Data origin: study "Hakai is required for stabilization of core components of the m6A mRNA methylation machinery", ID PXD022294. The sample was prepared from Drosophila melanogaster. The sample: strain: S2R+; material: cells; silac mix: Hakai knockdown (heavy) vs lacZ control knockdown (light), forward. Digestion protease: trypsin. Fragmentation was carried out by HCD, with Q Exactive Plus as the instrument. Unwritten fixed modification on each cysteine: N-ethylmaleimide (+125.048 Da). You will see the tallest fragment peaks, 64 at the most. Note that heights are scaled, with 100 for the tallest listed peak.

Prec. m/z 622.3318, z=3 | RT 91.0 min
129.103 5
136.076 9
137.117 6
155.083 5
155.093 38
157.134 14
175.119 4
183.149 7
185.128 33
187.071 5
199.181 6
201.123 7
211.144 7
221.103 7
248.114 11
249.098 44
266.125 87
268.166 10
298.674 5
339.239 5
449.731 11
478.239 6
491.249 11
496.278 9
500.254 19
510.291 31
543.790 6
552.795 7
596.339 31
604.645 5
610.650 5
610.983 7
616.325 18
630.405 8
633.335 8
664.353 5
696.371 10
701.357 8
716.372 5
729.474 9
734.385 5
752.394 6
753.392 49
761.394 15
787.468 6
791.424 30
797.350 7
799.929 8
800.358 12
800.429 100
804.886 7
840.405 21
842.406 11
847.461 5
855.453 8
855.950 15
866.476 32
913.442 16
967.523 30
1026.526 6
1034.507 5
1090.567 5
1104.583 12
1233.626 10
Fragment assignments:
185.128  y1
510.291  y4
696.371  y5
753.392  y6
866.476  y7
967.523  y8
1104.583  y9
552.795  y9^2
1233.626  y10
800.429  y14^2
266.125  b2
761.394  b7
449.731  b8^2
500.254  b9^2
543.790  y9-H2O^2
791.424  y14-H2O^2
855.453  y15-H2O^2
855.950  y15-NH3^2
248.114  b2-H2O
249.098  b2-NH3
491.249  b9-H2O^2
616.325  precursor-H2O^3
155.083  PG internal
183.149  PL-CO internal
211.144  PL internal
268.166  PGL internal
496.278  PGLVE internal
633.335  PGLVEH internal
Top candidate: HQPGLVEHTIGWPLDR(+10)
Chance of being right: 0.99
Other candidates: none close
Molecular formula: C78[13C]6H127N21[15N]4O23 | Monoisotopic mass: 1863.9619 Da | Explained intensity: 67% | Backbone bonds with an ion: 9 of 15 | From protein: Electron transfer flavoprotein-ubiquinone oxidoreductase (Etf-QO, Q7JWF1) | Species: Drosophila melanogaster | Measured neutral mass: 1863.974 Da